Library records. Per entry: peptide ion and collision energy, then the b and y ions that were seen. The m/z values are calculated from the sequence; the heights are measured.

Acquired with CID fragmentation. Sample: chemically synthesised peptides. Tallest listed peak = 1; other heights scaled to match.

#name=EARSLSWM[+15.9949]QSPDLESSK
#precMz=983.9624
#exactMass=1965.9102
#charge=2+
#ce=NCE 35
321.177 (0.181) y3
357.188 (0.017) b3
444.220 (0.046) b4
450.219 (0.067) y4
553.258 (0.023) b9(2+)
557.304 (0.073) b5
563.304 (0.513) y5
569.258 (0.010) y10(2+)
596.774 (0.004) b10(2+)
644.336 (0.085) b6
645.301 (0.019) b11(2+)
662.298 (0.024) y11(2+)
678.330 (0.065) y6
702.814 (0.016) b12(2+)
705.814 (0.016) y12(2+)
759.356 (0.028) b13(2+)
762.356 (0.015) y13(2+)
775.383 (0.460) y7
805.872 (0.020) y14(2+)
823.878 (0.024) b14(2+)
830.416 (0.221) b7
862.415 (0.200) y8
867.394 (0.053) b15(2+)
883.923 (0.068) y15(2+)
910.910 (0.116) b16(2+)
919.441 (1.000) y16(2+)
977.451 (0.024) b8
990.474 (0.033) y9
1105.510 (0.204) b9
1137.509 (0.149) y10
1192.542 (0.461) b10
1289.594 (0.044) b11
1323.589 (0.058) y11
1404.621 (0.669) b12
1410.621 (0.093) y12
1517.705 (0.226) b13
1523.705 (0.026) y13
1610.737 (0.112) y14
1646.748 (0.352) b14
1733.780 (0.116) b15
1766.838 (0.007) y15
1820.812 (0.074) b16
1837.875 (0.023) y16
//

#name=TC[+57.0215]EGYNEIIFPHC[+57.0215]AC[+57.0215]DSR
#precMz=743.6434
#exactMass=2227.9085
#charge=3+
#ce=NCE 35
262.086 (0.159) b2
262.151 (0.159) y2
377.178 (0.014) y3
391.128 (0.044) b3
448.150 (0.019) b4
453.171 (0.101) y7(2+)
501.698 (0.125) y8(2+)
537.209 (0.024) y4
575.232 (0.314) y9(2+)
608.246 (0.039) y5
611.213 (0.052) b5
631.774 (0.072) y10(2+)
688.316 (0.159) y11(2+)
725.256 (0.258) b6
731.327 (0.052) b12(2+)
768.276 (0.027) y6
809.859 (0.222) y13(2+)
811.342 (0.077) b13(2+)
846.861 (0.002) b14(2+)
854.299 (0.021) b7
891.390 (0.091) y14(2+)
905.335 (0.024) y7
919.901 (0.598) y15(2+)
967.383 (0.057) b8
984.390 (1.000) b16(2+)
984.422 (1.000) y16(2+)
1002.388 (0.157) y8
1027.906 (0.011) b17(2+)
1064.438 (0.039) y17(2+)
1080.467 (0.076) b9
1149.456 (0.064) y9
1227.535 (0.033) b10
1262.541 (0.016) y10
1324.588 (0.012) b11
1375.625 (0.008) y11
//

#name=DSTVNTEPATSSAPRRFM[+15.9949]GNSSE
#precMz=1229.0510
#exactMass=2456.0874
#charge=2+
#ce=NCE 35
403.182 (0.002) b4
436.167 (0.001) y4
493.189 (0.002) y5
517.225 (0.003) b5
618.273 (0.004) b6
634.296 (0.001) y11(2+)
640.224 (0.001) y6
721.328 (0.002) y13(2+)
747.316 (0.007) b7
757.858 (0.002) b15(2+)
787.293 (0.003) y7
807.370 (0.003) y15(2+)
835.908 (0.014) b16(2+)
844.368 (0.003) b8
855.897 (0.284) y16(2+)
909.442 (0.015) b17(2+)
915.405 (0.004) b9
920.418 (0.016) y17(2+)
943.394 (0.015) y8
970.942 (0.035) y18(2+)
982.960 (0.003) b18(2+)
1011.471 (0.013) b19(2+)
1016.453 (0.005) b10
1027.964 (0.004) y19(2+)
1068.492 (0.015) b20(2+)
1077.498 (0.013) y20(2+)
1103.485 (0.012) b11
1112.008 (0.012) b21(2+)
1128.021 (0.014) y21(2+)
1155.524 (0.041) b22(2+)
1171.537 (1.000) y22(2+)
1190.517 (0.020) b12
1261.554 (0.003) b13
1267.585 (0.003) y11
1354.617 (0.004) y12
1358.607 (0.001) b14
1441.649 (0.004) y13
1514.708 (0.015) b15
1542.697 (0.003) y14
1613.734 (0.006) y15
1670.809 (0.006) b16
1710.786 (0.006) y16
1817.878 (0.001) b17
1839.829 (0.001) y17
1940.877 (0.001) y18
//

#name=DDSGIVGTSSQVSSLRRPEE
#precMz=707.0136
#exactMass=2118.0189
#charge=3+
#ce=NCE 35
231.061 (0.010) b2
277.103 (0.004) y2
318.093 (0.012) b3
343.683 (0.007) y5(2+)
374.156 (0.011) y3
375.115 (0.037) b4
400.225 (0.005) y6(2+)
487.257 (0.016) y8(2+)
488.199 (0.170) b5
530.257 (0.023) y4
587.267 (0.136) b6
600.820 (0.040) y10(2+)
644.289 (0.063) b7
644.336 (0.063) y11(2+)
686.358 (0.022) y5
687.852 (0.092) y12(2+)
738.376 (0.108) y13(2+)
745.336 (0.013) b8
766.887 (0.779) y14(2+)
795.392 (0.005) b16(2+)
799.442 (0.014) y6
816.421 (1.000) y15(2+)
832.368 (0.017) b9
872.963 (0.042) y16(2+)
873.442 (0.064) b17(2+)
886.474 (0.031) y7
901.474 (0.124) y17(2+)
919.400 (0.016) b10
944.990 (0.111) y18(2+)
973.506 (0.007) y8
986.490 (0.037) b19(2+)
1002.503 (0.009) y19(2+)
1047.459 (0.005) b11
1072.575 (0.004) y9
1146.527 (0.003) b12
1200.633 (0.001) y10
1233.559 (0.003) b13
1287.665 (0.001) y11
1320.591 (0.001) b14
1374.697 (0.001) y12
//

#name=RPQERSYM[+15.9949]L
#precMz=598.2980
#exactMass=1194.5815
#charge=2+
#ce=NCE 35
254.161 (0.203) b2
256.135 (0.002) b4(2+)
279.137 (0.071) y2
334.185 (0.227) b5(2+)
343.171 (0.065) y5(2+)
377.701 (0.195) b6(2+)
382.220 (0.039) b3
442.201 (0.172) y3
459.233 (0.161) b7(2+)
471.721 (0.015) y7(2+)
511.262 (0.380) b4
520.247 (0.127) y8(2+)
529.233 (0.049) y4
532.751 (1.000) b8(2+)
667.363 (0.071) b5
685.334 (0.251) y5
754.395 (0.012) b6
814.376 (0.056) y6
917.459 (0.010) b7
942.435 (0.106) y7
1039.488 (0.394) y8
1064.494 (0.003) b8
//

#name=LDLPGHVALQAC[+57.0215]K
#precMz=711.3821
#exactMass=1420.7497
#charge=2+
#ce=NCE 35
229.118 (0.049) b2
307.143 (0.184) y2
317.171 (0.009) b6(2+)
342.202 (0.146) b3
378.181 (0.322) y3
395.218 (0.009) y7(2+)
402.224 (0.073) b8(2+)
439.255 (0.030) b4
463.747 (0.235) y8(2+)
496.277 (0.063) b5
506.239 (0.274) y4
558.314 (0.113) b11(2+)
619.323 (0.352) y5
633.336 (0.209) b6
638.329 (0.058) b12(2+)
654.840 (0.049) y12(2+)
690.360 (1.000) y6
732.404 (0.230) b7
789.429 (0.498) y7
803.441 (0.126) b8
916.525 (0.123) b9
926.488 (0.149) y8
983.509 (0.168) y9
1044.584 (0.161) b10
1080.562 (0.433) y10
1115.621 (0.092) b11
1193.646 (0.016) y11
1275.651 (0.019) b12
//